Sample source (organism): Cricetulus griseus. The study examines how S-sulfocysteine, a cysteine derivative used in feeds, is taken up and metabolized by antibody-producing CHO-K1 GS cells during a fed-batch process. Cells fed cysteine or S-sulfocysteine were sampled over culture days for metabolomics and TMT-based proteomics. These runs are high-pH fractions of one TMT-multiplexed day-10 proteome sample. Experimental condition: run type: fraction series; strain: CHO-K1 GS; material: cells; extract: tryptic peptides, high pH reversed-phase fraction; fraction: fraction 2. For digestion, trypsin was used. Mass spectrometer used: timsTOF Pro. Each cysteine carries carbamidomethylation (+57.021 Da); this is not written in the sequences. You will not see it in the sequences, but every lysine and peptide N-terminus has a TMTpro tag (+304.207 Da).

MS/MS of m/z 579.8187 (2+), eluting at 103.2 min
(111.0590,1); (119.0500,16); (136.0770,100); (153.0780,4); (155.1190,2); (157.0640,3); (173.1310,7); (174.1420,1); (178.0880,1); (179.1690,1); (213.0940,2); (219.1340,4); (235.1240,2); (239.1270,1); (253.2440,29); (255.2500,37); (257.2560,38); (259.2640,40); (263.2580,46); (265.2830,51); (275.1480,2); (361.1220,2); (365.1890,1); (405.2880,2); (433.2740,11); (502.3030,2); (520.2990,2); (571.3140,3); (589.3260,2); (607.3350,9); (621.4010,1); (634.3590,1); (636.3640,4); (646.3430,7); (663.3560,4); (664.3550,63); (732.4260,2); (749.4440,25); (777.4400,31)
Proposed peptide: QSSGLYSL
P(correct): 0.98
Close rivals: n/a
Elemental formula: C45[13C]7H84N10[15N]2O17 | Monoisotopic mass: 1157.6253 Da | Precursor mass error: -2.1 ppm | Explained intensity: 46% | Bonds covered: 6 of 7 | Observed mass: 1157.623 Da
Peak annotations: 136.0770 = immonium Y; 219.1340 = y2; 433.2740 = b1; 520.2990 = b2; 571.3140 = parent-NH3++; 589.3260 = b3-H2O; 607.3350 = b3; 636.3640 = a4; 646.3430 = b4-H2O; 664.3550 = b4; 749.4440 = a5; 777.4400 = b5